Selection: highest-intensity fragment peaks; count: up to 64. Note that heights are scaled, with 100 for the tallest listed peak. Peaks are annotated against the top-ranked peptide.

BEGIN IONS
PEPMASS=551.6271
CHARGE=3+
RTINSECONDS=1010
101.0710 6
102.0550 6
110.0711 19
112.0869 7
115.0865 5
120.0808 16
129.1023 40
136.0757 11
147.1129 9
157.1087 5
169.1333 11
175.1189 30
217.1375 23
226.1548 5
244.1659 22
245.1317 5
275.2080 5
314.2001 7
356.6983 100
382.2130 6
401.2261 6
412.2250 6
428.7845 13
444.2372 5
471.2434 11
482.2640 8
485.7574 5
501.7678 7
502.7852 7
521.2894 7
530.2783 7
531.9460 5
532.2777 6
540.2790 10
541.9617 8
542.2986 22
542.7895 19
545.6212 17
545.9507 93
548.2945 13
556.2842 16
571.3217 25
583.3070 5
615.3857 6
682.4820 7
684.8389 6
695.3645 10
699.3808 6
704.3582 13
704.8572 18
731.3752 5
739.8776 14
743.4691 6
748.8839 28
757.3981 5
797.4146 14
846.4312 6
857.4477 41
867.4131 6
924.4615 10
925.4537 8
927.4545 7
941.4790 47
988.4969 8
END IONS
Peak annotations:
ion	m/z
y1 +R	175.1189
y5++	356.6983
y9++	556.2842
y11++ +QE	684.8389
y12++ +K	748.8839
b4	542.2986
b8	941.4790
b8++	471.2434
b12++	739.8776
y1-H2O	157.1087
y3-NH3	401.2261
y4-NH3	548.2945
y5-NH3	695.3645
y7-NH3	867.4131
b8-NH3	924.4615
precursor-H2O+++	545.6212
precursor-NH3+++	545.9507
immonium Q	101.0710
immonium E	102.0550
immonium R-NH3	112.0869
immonium F	120.0808
Top hit: RKQELNGDFFSRR
Chance of being right: 90%
Chemical formula: C71H113N25O21
Calculated mass: 1651.8543 Da
Precursor mass error: +3.1 ppm
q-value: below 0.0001
Species: Akkermansia muciniphila
Order not shown by the fragments: Q3-E4, L5-D8, F9-R12
Probable second peptide in the scan: IMGTQPEGIR, 2+, precursor 551.29. Ions: b2 245.1317, y5 571.3217, y6 699.3808, y8 857.4477, b9 927.4545

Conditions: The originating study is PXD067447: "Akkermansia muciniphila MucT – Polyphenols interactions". The origin of the sample is Akkermansia muciniphila ATCC BAA-835. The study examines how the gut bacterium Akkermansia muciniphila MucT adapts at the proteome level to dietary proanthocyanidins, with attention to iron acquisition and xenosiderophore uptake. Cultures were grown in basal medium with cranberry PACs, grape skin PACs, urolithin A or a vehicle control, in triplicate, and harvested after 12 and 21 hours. Recorded for this sample: strain: MucT (ATCC BAA-835); material: cells; medium: basal medium; treatment: vehicle control; time: 12 h. Peptides were generated by digestion with trypsin. Instrument and fragmentation method: Orbitrap Exploris 480, HCD.